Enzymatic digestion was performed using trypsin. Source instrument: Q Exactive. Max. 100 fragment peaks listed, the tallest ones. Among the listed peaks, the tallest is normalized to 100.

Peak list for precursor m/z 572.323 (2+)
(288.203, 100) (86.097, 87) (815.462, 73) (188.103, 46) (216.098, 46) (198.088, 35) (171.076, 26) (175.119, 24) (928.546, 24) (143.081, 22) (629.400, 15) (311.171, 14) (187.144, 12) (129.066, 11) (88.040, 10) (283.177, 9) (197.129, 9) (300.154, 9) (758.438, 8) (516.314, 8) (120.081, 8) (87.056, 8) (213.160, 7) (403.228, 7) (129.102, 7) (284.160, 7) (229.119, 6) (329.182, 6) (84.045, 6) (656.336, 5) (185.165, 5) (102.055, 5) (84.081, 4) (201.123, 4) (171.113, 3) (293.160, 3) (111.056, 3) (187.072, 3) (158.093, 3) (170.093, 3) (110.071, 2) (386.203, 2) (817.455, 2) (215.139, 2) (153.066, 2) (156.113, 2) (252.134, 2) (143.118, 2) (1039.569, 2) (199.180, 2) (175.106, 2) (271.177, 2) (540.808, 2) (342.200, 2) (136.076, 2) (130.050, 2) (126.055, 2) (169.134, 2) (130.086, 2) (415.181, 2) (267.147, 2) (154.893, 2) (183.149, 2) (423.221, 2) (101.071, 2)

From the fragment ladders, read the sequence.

Precursor m/z 572.323 at 2+ works out to 1142.631 Da neutral mass.

The y ladder begins at 19.018 (water plus a proton) and is read from the C-terminus:
y1 175.119: +156.101 = R
y2 288.203: +113.084 = L/I
y3 403.228: +115.025 = D
y4 516.314: +113.086 = L/I
y5 629.400: +113.086 = L/I
y6 758.438: +129.038 = E
y7 815.462: +57.024 = G
y8 928.546: +113.084 = L/I
From the final y ion to the full peptide (MH+): 215.09 = maybe N + T, or Q + S; order not shown

b series (read from the N-terminus; start 1.007, a proton):
b2 216.098: +215.091 = maybe N + T, or Q + S; order not shown
b3 329.182: +113.084 = L/I
b4 386.203: +57.021 = G

Result: {215.091}LGELLDLR, incomplete where a mass is shown. Read L as L or I.

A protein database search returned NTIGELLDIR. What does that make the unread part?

NT weighs 215.091, for the gap of 215.091.
The peptide's calculated mass is 1142.630 Da.

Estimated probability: 99%
Annotated peaks:
Imm-E-18	84.045
Imm-L/I	86.097
a1	87.056
Imm-D	88.040
Imm-E	102.055
internal IG-28	143.118
y1-17	158.093
internal IG	171.113
y1	175.119
internal GE	187.072
internal TI-28	187.144
a2	188.103
internal TI-18	197.129
b2-18	198.088
internal LD-28	201.123
internal TI	215.139
b2	216.098
internal LD	229.119
y2-17	271.177
y2	288.203
internal IGE	300.154
b3-18	311.171
b3	329.182
internal LLD	342.200
b4	386.203
y3	403.228
y4	516.314
y5	629.400
y6	758.438
y7	815.462
y8	928.546